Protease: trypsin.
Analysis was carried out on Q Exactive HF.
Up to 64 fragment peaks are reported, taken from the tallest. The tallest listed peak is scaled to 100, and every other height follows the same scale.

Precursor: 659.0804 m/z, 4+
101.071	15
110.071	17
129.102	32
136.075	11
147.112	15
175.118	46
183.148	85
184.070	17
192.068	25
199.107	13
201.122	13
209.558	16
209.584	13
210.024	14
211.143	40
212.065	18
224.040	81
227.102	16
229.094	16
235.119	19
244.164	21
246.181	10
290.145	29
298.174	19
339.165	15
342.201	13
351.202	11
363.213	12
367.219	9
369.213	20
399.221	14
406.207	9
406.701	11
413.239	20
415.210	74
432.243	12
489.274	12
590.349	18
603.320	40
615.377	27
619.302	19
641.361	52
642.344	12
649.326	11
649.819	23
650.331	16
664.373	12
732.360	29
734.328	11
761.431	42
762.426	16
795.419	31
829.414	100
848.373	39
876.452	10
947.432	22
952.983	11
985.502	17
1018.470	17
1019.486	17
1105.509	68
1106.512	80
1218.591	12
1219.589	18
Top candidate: NNGSEVQSLDPHKIEGVPENNVTR
Estimated confidence: 0.90
Next best: none
Molecular formula: C109H177N35O41
Monoisotopic mass: 2632.2841 Da
Precursor mass error: +3.2 ppm
Share of listed intensity explained: 29%
Labelled peaks:
829.41: y7
415.21: y7++
175.12: y1
603.32: y5
795.42: y14++
732.36: y6
212.07: b2-NH3
110.07: imm H
985.50: y9
229.09: b2
101.07: imm Q
399.22: int IEGV
489.27: y4
363.21: int PHK
952.98: y17++
406.70: y7-NH3++
406.21: y7-H2O++